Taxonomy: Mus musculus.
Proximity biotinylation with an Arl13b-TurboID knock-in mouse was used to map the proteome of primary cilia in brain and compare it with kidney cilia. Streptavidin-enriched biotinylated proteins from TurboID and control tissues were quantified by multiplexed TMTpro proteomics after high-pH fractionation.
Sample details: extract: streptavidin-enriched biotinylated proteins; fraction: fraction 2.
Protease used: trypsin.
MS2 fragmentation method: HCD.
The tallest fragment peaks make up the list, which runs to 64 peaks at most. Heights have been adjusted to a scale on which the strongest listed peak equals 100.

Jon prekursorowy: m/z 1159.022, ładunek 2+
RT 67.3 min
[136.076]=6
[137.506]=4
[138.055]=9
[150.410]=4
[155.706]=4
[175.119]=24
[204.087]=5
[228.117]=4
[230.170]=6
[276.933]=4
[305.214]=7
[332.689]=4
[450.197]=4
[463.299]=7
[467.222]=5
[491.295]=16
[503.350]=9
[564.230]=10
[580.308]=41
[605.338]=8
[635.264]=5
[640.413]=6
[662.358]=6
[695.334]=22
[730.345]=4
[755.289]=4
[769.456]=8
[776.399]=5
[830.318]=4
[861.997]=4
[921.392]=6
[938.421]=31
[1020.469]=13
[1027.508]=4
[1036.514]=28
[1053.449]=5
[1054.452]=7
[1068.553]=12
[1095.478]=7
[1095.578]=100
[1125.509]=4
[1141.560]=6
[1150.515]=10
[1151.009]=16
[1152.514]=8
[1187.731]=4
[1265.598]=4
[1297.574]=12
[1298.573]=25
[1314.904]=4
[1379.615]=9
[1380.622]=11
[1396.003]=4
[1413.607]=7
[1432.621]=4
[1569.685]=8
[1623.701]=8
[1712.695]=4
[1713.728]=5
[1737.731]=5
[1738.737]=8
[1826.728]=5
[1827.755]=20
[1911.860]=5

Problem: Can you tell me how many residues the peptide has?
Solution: It has 16 residues.

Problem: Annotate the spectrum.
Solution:
175.119	y1 +R
467.222	y3 +YE
580.308	y4 +L
695.334	y5 +D
938.421	y7 +QD
1053.449	y8 +D
1297.574	y10 +MI
1712.695	y14
1826.728	y15 +N
491.295	b1 +[TMTpro]-W
605.338	b2 +N
662.358	b3 +G
776.399	b4 +N
1020.469	b6 +ED
1379.615	b9 +MID
1737.731	b12 +QDD
450.197	y3-NH3
921.392	y7-NH3
463.299	a1
1150.515	precursor-NH3^2
136.076	imm Y
305.214	whole tag
1054.452	y8 isotope
1151.009	precursor-NH3^2 isotope
1380.622	b9 isotope
1738.737	b12 isotope

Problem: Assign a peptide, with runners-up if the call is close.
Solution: {"[TMTpro]-WNGNEDMIDQDDLYER": "secure, 99%"}

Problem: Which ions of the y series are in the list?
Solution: y1, y3, y4, y5, y7, y8, y10, y14 and y15.